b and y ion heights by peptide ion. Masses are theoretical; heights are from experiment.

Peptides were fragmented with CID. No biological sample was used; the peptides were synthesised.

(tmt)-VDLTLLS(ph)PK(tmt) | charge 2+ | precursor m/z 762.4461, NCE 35
329.239; 3.0% b1
376.276; 9.0% y1
377.209; 4.0% y4 2+
444.266; 17.0% b2
473.328; 100.0% y2
557.350; 5.0% b3
598.330; 1.0% y8 2+
640.327; 19.0% y3
658.397; 10.0% b4
753.411; 30.0% y4
771.481; 7.0% b5
866.495; 2.0% y5
884.565; 12.0% b6
967.543; 3.0% y6
1051.564; 2.0% b7
1080.627; 6.0% y7
1195.654; 2.0% y8

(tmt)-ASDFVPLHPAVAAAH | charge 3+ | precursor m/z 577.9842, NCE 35
227.114; 1.0% y2
234.632; 1.0% y5 2+
298.151; 1.0% y3
318.677; 5.0% y7 2+
369.188; 1.0% y4
387.206; 7.0% y8 2+
468.257; 3.0% y5
492.275; 26.0% y10 2+
503.266; 9.0% b3
539.294; 5.0% y6
541.809; 2.0% y11 2+
548.803; 42.0% b8 2+
597.329; 2.0% b9 2+
615.343; 7.0% y12 2+
632.848; 4.0% b10 2+
636.346; 48.0% y7
650.335; 9.0% b4
682.382; 10.0% b11 2+
716.373; 4.0% y14 2+
717.901; 100.0% b12 2+
749.403; 25.0% b5
753.419; 23.0% b13 2+
773.405; 5.0% y8
788.938; 71.0% b14 2+
886.489; 2.0% y9
959.540; 22.0% b7
983.542; 4.0% y10
1096.599; 3.0% b8

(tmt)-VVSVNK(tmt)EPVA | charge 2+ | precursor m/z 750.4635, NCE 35
286.176; 2.0% y3
329.239; 22.0% b1
415.219; 2.0% y4
428.307; 12.0% b2
493.298; 3.0% y7 2+
515.339; 10.0% b3
543.358; 29.0% b6 2+
586.348; 5.0% y9 2+
607.879; 100.0% b7 2+
614.407; 9.0% b4
656.405; 45.0% b8 2+
705.940; 89.0% b9 2+
728.450; 35.0% b5
772.477; 6.0% y5
886.520; 26.0% y6
985.588; 8.0% y7
1072.620; 19.0% y8
1085.708; 4.0% b6
1171.688; 28.0% y9
1214.751; 10.0% b7

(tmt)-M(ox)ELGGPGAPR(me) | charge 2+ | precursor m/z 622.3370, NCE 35
189.135; 13.0% y1
256.153; 4.0% y5 2+
284.664; 3.0% y6 2+
286.187; 22.0% y2
313.174; 13.0% y7 2+
357.224; 3.0% y3
377.206; 20.0% b1
414.246; 6.0% y4
506.248; 71.0% b2
511.299; 27.0% y5
568.320; 27.0% y6
625.342; 5.0% y7
676.354; 18.0% b4
733.375; 33.0% b5
738.426; 100.0% y8
867.468; 41.0% y9
887.449; 6.0% b7
958.487; 79.0% b8
1055.539; 14.0% b9

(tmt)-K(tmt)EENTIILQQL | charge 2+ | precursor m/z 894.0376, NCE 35
388.219; 2.0% y3
501.303; 3.0% y4
530.806; 9.0% b5 2+
587.428; 30.0% b1
614.387; 3.0% y5
643.890; 69.0% b7 2+
700.432; 52.0% b8 2+
716.471; 3.0% b2
764.461; 97.0% b9 2+
828.519; 100.0% y7
845.513; 3.0% b3
959.556; 3.0% b4
1060.604; 5.0% b5
1173.688; 19.0% b6
1286.772; 29.0% b7
1399.856; 21.0% b8
1527.915; 8.0% b9

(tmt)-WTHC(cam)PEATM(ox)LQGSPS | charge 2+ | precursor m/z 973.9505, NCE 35
416.250; 3.0% b1
475.215; 3.0% y5
517.297; 3.0% b2
556.263; 3.0% b7 2+
588.299; 3.0% y6
606.787; 1.5% b8 2+
654.356; 15.1% b3
680.305; 18.2% b9 2+
735.334; 1.5% y7
736.847; 30.3% b10 2+
800.876; 90.9% b11 2+
814.387; 27.3% b4
829.387; 33.3% b12 2+
836.382; 1.5% y8
872.903; 100.0% b13 2+
907.419; 1.5% y9
921.429; 6.1% b14 2+
1040.482; 13.6% b6
1111.519; 12.1% b7
1133.514; 9.1% y11
1212.567; 6.1% b8
1293.545; 3.0% y12
1359.602; 6.1% b9
1472.686; 7.6% b10
1744.798; 1.5% b13

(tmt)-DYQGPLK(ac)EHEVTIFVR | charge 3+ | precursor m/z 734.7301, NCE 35
267.674; 2.0% y4 2+
274.187; 4.0% y2
345.197; 10.0% b1
421.256; 17.0% y3
500.782; 50.0% y8 2+
508.260; 9.0% b2
534.340; 15.0% y4
537.295; 8.0% b7 2+
565.304; 3.0% y9 2+
601.816; 4.0% b8 2+
635.388; 46.0% y5
636.319; 39.0% b3
650.356; 34.0% y10 2+
670.346; 88.0% b9 2+
693.341; 39.0% b4
706.898; 22.0% y11 2+
755.425; 17.0% y12 2+
784.401; 43.0% b11 2+
790.393; 5.0% b5
834.925; 20.0% b12 2+
863.499; 100.0% y7
891.467; 10.0% b13 2+
903.477; 44.0% b6
929.497; 21.0% y15 2+
965.001; 28.0% b14 2+
1000.557; 64.0% y8
1014.536; 23.0% b15 2+
1073.583; 31.0% b7
1129.600; 38.0% y9
1202.625; 41.0% b8
1299.706; 7.0% y10
1412.790; 2.0% y11

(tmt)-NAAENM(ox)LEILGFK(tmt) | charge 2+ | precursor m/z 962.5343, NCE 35
344.213; 12.5% b1
376.276; 37.5% y1
415.250; 25.0% b2
486.287; 25.0% b3
523.344; 25.0% y2
580.366; 100.0% y3
615.330; 50.0% b4
693.450; 62.5% y4
729.373; 25.0% b5
806.534; 50.0% y5
876.408; 12.5% b6
935.576; 37.5% y6
989.492; 12.5% b7
1048.660; 25.0% y7
1118.535; 37.5% b8
1231.619; 37.5% b9
1309.739; 25.0% y9
1344.703; 50.0% b10
1438.781; 12.5% y10
1509.818; 25.0% y11
1548.793; 25.0% b12

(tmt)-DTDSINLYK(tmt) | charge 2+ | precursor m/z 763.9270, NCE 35
345.197; 13.0% b1
376.276; 26.0% y1
446.245; 5.0% b2
539.339; 35.0% y2
561.272; 99.0% b3
648.304; 22.0% b4
652.423; 15.0% y3
766.466; 2.0% y4
875.431; 23.0% b6
879.550; 10.0% y5
966.582; 100.0% y6
988.515; 27.0% b7
1081.609; 10.0% y7
1151.578; 22.0% b8
1182.657; 20.0% y8

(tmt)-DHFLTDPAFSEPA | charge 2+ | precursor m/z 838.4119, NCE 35
316.150; 2.0% y3
345.197; 1.0% b1
403.182; 1.0% y4
479.745; 2.0% b6 2+
482.256; 2.0% b2
528.272; 2.0% b7 2+
550.251; 4.0% y5
563.790; 15.0% b8 2+
629.324; 4.0% b3
637.324; 31.0% b9 2+
680.840; 11.0% b10 2+
718.341; 18.0% y7
742.409; 7.0% b4
745.362; 100.0% b11 2+
793.888; 14.0% b12 2+
843.456; 2.0% b5
958.483; 44.0% b6
1126.573; 6.0% b8
1273.641; 7.0% b9
1360.673; 3.0% b10
1489.716; 21.0% b11

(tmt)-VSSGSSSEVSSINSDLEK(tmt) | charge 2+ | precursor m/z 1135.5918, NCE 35
329.239; 9.8% b1
376.276; 39.2% y1
416.271; 5.9% b2
503.303; 5.9% b3
505.318; 15.7% y2
560.324; 5.9% b4
618.402; 100.0% y3
647.356; 19.6% b5
733.429; 25.5% y4
734.388; 21.6% b6
812.417; 13.7% y13 2+
820.461; 35.3% y5
821.420; 13.7% b7
855.933; 11.8% y14 2+
884.444; 2.0% y15 2+
927.960; 5.9% y16 2+
934.504; 78.4% y6
950.463; 76.5% b8
971.476; 5.9% y17 2+
1047.588; 33.3% y7
1049.531; 64.7% b9
1221.652; 86.3% y9
1223.595; 25.5% b11
1320.721; 39.2% y10
1336.679; 15.7% b12
1449.763; 13.7% y11
1450.722; 21.6% b13
1536.795; 11.8% y12
1537.754; 15.7% b14
1623.828; 27.4% y13
1652.781; 72.6% b15
1710.859; 7.8% y14
1765.865; 7.8% b16
1767.881; 9.8% y15
1854.913; 3.9% y16
1894.908; 25.5% b17
1941.945; 23.5% y17

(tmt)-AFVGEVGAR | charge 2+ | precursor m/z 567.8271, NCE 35
175.119; 11.0% y1
246.156; 2.0% y2
301.207; 21.0% b1
303.178; 3.0% y3
402.246; 86.0% y4
417.727; 1.0% y8 2+
448.276; 25.0% b2
531.289; 3.0% y5
547.344; 35.0% b3
588.310; 26.0% y6
604.366; 10.0% b4
687.378; 21.0% y7
733.408; 100.0% b5
832.477; 22.0% b6
834.447; 40.0% y8
889.498; 17.0% b7
960.535; 26.0% b8